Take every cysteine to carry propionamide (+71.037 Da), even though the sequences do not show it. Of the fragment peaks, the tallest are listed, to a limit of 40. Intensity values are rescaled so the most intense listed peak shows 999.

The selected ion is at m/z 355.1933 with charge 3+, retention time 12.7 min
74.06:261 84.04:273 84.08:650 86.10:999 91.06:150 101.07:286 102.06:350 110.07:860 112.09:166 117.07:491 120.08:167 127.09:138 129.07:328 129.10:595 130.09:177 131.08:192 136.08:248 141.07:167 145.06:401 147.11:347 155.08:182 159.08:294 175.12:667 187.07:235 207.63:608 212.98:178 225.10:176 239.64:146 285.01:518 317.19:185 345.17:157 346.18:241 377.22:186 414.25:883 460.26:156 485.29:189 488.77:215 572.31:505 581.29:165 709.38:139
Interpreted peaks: 86.10: imm(L/I), 414.25: y4, 110.07: imm(H), 175.12: y1, 207.63: y4^2+, 572.31: y6, 117.07: a2, 145.06: b2, 159.08: internal SA, 346.18: y7-H2O^2+, 488.77: y10^2+, 131.08: internal SA-CO, 485.29: y5, 317.19: y3, 155.08: internal GP, 225.10: internal HS, 141.07: internal SA-H2O, 112.09: imm(R-NH3), 460.26: y9^2+, 709.38: y7, 127.09: internal GP-CO
Ranking: {"SGPLHSAPAAR": "very high, 99%"}
Formula: C45H74N16O14 | Monoisotopic mass: 1062.5570 Da | Precursor error: +1.0 ppm | Cleavages seen: 8 of 10 | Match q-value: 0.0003 | Species: Bos taurus | Precursor neutral mass: 1062.558 Da | Residues whose order the peaks leave open: P3-L4

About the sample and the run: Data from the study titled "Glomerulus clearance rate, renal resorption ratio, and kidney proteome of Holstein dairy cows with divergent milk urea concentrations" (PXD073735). Biological source: Bos taurus. Sample conditions: strain: German Holstein; material: kidney cortex and medulla; medium: total mixed ration, 15% crude protein. Protease: trypsin. The mass spectrometer used for acquisition was Q Exactive HF.